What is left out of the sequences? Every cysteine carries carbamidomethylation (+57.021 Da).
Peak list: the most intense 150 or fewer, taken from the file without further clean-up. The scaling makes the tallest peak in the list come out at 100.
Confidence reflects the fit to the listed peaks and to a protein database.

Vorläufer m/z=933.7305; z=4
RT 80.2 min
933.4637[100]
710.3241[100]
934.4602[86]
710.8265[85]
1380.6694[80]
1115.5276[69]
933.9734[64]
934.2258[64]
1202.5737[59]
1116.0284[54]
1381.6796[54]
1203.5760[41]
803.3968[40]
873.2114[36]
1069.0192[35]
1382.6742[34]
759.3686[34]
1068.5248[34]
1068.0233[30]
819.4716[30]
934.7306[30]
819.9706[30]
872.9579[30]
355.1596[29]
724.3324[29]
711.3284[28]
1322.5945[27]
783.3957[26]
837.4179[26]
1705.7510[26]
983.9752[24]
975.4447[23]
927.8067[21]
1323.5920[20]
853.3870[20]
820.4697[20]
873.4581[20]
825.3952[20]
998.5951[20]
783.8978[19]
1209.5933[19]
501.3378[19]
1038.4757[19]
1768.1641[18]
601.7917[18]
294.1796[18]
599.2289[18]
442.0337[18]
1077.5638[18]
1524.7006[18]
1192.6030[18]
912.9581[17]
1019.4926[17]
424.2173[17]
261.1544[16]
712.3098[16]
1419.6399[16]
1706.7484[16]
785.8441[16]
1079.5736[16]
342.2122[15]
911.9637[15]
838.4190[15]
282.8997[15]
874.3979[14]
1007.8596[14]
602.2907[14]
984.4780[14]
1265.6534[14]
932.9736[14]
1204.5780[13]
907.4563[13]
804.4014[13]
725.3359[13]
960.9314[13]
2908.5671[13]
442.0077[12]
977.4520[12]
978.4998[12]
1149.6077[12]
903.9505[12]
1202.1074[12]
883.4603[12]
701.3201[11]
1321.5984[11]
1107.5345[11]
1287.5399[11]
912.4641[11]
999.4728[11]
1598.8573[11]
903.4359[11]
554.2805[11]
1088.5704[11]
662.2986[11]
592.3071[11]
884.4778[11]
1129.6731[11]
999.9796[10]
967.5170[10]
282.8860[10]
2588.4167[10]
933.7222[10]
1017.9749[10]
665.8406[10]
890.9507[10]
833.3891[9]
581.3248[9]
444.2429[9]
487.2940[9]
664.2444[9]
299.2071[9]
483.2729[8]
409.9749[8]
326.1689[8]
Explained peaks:
261.1544	y2 +NK
424.2173	y3 +Y
592.3071	y5 +PA
803.3968	y7 +PN
1202.5737	y11
601.7917	y11^2
665.8406	y12^2 +K
983.9752	y18^2
1019.4926	y19^2 +A
1068.0233	y20^2 +P
599.2289	b5
712.3098	b6 +I
825.3952	b7 +I
1149.6077	b10 +KPV
1265.6534	b23^2
1192.6030	b22-18^2
933.7222	precursor^4
294.1796	internal-PVP
355.1596	internal-EPQ
581.3248	internal-PQEII
602.2907	y11^2 isotope
804.4014	y7 isotope
984.4780	y18^2 isotope
1068.5248	y20^2 isotope
1069.0192	y20^2 2nd isotope
1203.5760	y11 isotope
1204.5780	y11 2nd isotope
Potential peptides:
1. DEPQEIIKPVPITHPAPSSTYTKPSSQPNPAYNK, high
Chemical formula: C167H259N43O54; Monoisotopic mass: 3730.8843 Da; Cleavages seen: 13 of 33; Organism: Sparus aurata; Neutral mass: 3730.893 Da

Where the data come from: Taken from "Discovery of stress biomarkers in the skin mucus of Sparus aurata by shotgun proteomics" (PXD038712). The sample under study is from Sparus aurata. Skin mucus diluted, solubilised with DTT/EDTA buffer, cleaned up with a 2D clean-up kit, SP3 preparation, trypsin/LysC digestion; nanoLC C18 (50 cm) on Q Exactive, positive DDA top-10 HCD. Conditions of this sample: material: skin mucus; treatment: repeated net-handling. The protease here was trypsin. Spectra from Q Exactive.